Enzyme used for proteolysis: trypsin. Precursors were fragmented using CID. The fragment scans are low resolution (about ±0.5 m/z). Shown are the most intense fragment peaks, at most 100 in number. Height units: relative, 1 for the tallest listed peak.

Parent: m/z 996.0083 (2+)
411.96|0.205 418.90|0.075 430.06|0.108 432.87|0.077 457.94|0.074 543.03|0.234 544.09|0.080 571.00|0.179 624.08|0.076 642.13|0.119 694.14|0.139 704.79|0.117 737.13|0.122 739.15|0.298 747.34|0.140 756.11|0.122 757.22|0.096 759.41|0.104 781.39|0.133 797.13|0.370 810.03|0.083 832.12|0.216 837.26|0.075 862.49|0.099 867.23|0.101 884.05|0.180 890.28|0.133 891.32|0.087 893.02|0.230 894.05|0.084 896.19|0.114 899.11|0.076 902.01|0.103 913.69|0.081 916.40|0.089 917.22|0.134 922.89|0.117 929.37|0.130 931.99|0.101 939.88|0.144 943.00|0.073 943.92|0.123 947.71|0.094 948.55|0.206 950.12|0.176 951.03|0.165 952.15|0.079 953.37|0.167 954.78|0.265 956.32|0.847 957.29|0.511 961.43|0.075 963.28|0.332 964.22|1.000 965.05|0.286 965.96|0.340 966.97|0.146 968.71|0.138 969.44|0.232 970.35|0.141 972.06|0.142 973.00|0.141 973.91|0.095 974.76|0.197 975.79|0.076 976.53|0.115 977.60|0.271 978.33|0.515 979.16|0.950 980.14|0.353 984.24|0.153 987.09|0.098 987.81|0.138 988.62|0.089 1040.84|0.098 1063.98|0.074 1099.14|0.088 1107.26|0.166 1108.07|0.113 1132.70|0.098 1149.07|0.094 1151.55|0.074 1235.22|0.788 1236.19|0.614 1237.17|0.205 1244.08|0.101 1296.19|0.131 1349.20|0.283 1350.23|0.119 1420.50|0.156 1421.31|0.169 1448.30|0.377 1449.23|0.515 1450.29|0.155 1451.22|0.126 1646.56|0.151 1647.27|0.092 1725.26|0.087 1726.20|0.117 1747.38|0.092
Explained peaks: 694.14 = y6, 893.02 = y8 +AQ, 964.22 = y9 +A, 1235.22 = y12 +PSS, 1349.20 = y13 +N, 1420.50 = y14 +A, 457.94 = b4, 571.00 = b5 +I, 642.13 = b6 +A, 756.11 = b7 +N, 1646.56 = b16, 1747.38 = b17 +T, 943.00 = y18-18^2+, 624.08 = b6-18, 739.15 = b7-17, 543.03 = a5, 894.05 = y8 iso1, 965.05 = y9 iso1, 1236.19 = y12 iso1, 1350.23 = y13 iso1, 1421.31 = y14 iso1
Proposed peptide: SLEQIANPSSAAQYSVTPK
Reliability: almost certain
Mods: none; Mass error: +0.7 ppm; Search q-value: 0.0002; Measured neutral mass: 1990.002 Da